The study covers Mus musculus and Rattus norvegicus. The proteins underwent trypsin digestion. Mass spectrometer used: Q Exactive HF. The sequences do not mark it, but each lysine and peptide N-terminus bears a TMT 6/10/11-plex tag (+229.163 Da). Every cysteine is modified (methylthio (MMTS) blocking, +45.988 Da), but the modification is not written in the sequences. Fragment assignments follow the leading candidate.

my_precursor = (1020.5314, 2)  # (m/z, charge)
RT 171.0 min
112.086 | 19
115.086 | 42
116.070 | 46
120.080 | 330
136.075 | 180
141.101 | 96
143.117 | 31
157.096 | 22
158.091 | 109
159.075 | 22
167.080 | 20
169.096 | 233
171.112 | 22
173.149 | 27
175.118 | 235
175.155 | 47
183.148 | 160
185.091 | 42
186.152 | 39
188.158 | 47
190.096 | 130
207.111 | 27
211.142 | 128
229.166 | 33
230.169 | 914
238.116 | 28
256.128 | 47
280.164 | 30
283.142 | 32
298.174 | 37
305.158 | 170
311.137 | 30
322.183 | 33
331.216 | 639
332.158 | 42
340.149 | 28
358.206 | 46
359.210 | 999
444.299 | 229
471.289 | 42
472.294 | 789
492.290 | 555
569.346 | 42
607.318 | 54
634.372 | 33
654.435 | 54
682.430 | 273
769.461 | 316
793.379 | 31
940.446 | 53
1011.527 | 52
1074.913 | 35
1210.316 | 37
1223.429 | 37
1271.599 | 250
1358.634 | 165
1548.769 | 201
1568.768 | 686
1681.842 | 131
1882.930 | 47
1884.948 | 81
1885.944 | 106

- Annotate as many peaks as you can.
  175.12 [y1 +R], 322.18 [y2 +F], 492.29 [y4 +GI], 607.32 [y5 +D], 793.38 [y7 +GE], 940.45 [y8 +F], 1271.60 [y11 +PAY], 1358.63 [y12 +S], 1568.77 [y14 +PL], 1681.84 [y15 +L], 359.21 [b1 +E], 472.29 [b2 +L], 569.35 [b3 +P], 682.43 [b4 +L], 769.46 [b5 +S], 1548.77 [b12], 158.09 [y1-17], 305.16 [y2-17], 331.22 [a1], 444.30 [a2], 654.44 [a4], 1011.53 [precursor-18(2+)], 141.10 [internal PA-28], 143.12 [internal GI-28], 157.10 [internal SP-28], 167.08 [internal SP-18], 169.10 [internal PA], 171.11 [internal GI], 183.15 [internal LP-28], 185.09 [internal SP], 211.14 [internal LP], 238.12 [internal SPA-18], 256.13 [internal SPA], 280.16 [internal PLS-18], 283.14 [internal YF-28], 298.17 [internal PLS], 311.14 [internal YF], 332.16 [internal PAY], 112.09 [R-17 immonium], 120.08 [F immonium], 136.08 [Y immonium], 230.17 [intact tag]

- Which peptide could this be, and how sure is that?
  ELPLSPAYFGEDGIFR
Reliability: 99%

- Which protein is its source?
  Pre-B-cell leukemia transcription factor-interacting protein 1 (Pbxip1, A2VD12, Rattus norvegicus), residues 626 to 641.

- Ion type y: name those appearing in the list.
  y1, y2, y4, y5, y7, y8, y11, y12, y14 and y15.